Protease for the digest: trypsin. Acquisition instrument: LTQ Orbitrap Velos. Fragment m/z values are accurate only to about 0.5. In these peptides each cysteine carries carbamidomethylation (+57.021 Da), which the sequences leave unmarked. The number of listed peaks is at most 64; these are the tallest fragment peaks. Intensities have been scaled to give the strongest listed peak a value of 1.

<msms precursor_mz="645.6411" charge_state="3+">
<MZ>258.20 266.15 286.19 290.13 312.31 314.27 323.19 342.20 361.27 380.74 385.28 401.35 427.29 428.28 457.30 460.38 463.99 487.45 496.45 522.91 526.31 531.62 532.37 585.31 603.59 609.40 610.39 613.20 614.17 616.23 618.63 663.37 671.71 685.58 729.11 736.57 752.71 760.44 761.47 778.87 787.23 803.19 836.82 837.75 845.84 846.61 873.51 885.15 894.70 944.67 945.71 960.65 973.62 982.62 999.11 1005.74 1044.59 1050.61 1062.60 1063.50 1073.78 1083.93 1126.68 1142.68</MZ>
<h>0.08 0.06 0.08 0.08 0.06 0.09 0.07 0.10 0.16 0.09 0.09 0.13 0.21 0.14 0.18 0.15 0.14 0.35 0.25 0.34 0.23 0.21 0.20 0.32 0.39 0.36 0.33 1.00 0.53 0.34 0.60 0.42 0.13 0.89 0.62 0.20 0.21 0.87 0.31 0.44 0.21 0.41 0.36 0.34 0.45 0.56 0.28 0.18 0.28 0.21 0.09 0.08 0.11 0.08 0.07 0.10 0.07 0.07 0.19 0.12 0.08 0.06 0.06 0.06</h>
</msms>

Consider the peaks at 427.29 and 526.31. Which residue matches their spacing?
The peaks are 99.02 apart, matching valine (V) with residue mass 99.07.

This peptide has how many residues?
A total of 17 residues.

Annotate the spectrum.
y2 = 290.13; y3 = 427.29; y4 = 526.31; y5 = 613.20; y6 = 760.44; y6²⁺ = 380.74; y7 = 873.51; y8 = 944.67; y10³⁺ = 401.35; y12²⁺ = 685.58; y12³⁺ = 457.30; y13²⁺ = 729.11; y15²⁺ = 845.84; y16²⁺ = 894.70; b6 = 663.37; b9²⁺ = 496.45; b10 = 1062.60; y8-H2O²⁺ = 463.99; b9-H2O²⁺ = 487.45; b10-H2O = 1044.59; b10-H2O²⁺ = 522.91; y5 isotope = 614.17; y6 isotope = 761.47; y8 isotope = 945.71; b10 isotope = 1063.50

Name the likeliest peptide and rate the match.
1. M(ox)PSFSPAQEALFSVHDR (99%)

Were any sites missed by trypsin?
None were missed.